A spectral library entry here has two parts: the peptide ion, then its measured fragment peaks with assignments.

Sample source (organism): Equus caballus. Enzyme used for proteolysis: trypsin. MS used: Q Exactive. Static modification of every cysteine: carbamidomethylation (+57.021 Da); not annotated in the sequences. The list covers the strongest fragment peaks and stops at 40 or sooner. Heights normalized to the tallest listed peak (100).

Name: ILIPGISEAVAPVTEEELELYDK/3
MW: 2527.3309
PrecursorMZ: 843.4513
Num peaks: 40
102.055 18 immonium E
120.081 28
129.102 19 y1-H2O
130.086 15 y1-NH3
136.076 21 immonium Y
147.113 26 y1
155.081 30 int(PG)
169.097 12 int(AP)
169.133 60 int(PV-CO)
180.076 11
197.128 30 int(PV)
199.180 77 a2
203.102 13 int(TE-CO)
227.175 100 b2
231.097 17 int(TE)
240.170 17
243.116 18
243.133 15 int(EL)
262.139 33 y2
268.165 28 int(IPG)
280.165 17 int(PVT-H2O)
288.118 19 int(SEA)
298.176 13 int(PVT)
309.119 12
337.187 14
355.197 16 int(PGIS)
425.203 32 y3
466.229 11
484.239 17 int(PGISE)
538.287 26 y4
555.276 40 int(PGISEA)
654.344 28
667.332 15 y5
685.302 13 int(PVTEEE)
725.381 24
780.415 13 y6
894.526 11 b9
1038.496 12 y8
1268.588 25 y10
1464.708 20 y12
Probability correct: 99%